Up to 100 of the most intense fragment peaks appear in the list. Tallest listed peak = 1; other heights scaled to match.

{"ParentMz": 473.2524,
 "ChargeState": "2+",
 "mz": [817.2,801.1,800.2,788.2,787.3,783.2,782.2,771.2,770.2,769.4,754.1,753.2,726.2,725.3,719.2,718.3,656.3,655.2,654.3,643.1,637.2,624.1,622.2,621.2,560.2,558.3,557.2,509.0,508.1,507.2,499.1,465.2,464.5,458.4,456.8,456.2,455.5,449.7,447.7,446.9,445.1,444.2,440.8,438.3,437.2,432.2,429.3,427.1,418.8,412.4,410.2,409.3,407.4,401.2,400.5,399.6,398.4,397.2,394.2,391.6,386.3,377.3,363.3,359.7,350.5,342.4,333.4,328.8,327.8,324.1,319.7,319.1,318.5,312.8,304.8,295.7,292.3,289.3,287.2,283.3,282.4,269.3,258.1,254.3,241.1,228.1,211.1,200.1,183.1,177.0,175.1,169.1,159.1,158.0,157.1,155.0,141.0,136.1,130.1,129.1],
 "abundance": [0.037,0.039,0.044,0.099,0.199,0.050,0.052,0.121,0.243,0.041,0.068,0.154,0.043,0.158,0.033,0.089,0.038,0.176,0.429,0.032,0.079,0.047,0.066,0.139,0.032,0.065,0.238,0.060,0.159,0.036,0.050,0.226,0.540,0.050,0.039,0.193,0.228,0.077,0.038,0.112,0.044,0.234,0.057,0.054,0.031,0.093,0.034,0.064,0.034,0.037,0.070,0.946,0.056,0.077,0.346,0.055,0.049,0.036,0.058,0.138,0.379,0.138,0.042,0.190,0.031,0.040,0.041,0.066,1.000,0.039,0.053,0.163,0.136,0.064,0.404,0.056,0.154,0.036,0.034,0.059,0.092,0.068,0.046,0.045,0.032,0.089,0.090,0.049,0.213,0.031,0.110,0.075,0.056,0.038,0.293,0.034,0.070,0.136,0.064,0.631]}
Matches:
1. KYAKS(ph)LR, probability 70%
2. something else, probability 30%
Annotation: y5^2+ at 327.8; y6^2+ at 409.3; p-H2O^2+ at 464.5; y5 at 654.3; b6^2+ at 386.3; y1-H2O at 157.1; y3 at 455.5; y5 13C at 655.2; b2 at 292.3; immonium Y at 136.1; y1 at 175.1; b3 at 363.3

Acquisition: Organism(s): Mus musculus. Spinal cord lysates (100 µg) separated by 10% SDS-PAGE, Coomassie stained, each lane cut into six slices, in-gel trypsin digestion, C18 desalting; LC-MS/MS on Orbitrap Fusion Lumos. Recorded for this sample: material: spinal cord lysate; extract: SDS-PAGE gel slice, in-gel trypsin digest. Spectra were acquired on Orbitrap Fusion Lumos. Fragment m/z values are accurate only to about 0.5.